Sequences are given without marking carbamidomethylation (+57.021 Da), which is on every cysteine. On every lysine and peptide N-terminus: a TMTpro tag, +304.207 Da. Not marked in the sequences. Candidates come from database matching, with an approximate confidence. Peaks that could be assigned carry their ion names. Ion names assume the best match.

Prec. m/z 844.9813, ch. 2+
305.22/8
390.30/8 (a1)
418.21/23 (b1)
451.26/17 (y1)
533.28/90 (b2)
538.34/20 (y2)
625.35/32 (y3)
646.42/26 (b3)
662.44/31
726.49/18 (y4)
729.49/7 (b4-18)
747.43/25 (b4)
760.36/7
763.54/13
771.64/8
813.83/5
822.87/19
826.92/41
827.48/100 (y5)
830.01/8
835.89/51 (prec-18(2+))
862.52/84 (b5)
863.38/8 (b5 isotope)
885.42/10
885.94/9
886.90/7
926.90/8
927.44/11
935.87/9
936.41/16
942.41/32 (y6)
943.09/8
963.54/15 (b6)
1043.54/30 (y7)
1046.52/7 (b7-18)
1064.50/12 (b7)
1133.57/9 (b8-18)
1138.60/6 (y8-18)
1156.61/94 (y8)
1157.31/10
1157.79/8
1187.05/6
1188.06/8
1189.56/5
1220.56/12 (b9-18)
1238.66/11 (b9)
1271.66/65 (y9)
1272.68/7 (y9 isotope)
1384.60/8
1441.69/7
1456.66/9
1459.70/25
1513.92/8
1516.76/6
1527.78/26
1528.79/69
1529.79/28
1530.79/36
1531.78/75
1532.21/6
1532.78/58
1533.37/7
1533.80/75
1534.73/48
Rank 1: IDLTDTTSSK
Chance of being right: 99%
Modified residues: only the fixed ones; Explained intensity: 52%; Bond coverage: 9 of 9; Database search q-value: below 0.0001; Precursor neutral mass: 1687.948 Da; Stretches of unproven order: none

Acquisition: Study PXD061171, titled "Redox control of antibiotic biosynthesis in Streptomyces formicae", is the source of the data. Taxon: Streptomyces formicae. Experimental condition: material: whole-cell biomass; medium: SFM agar; time: 5 days growth. Enzyme used for proteolysis: trypsin. The fragmentation method was CID, and the measurements were made on Orbitrap Eclipse. Low-resolution MS/MS; allow 0.5 m/z on fragment masses.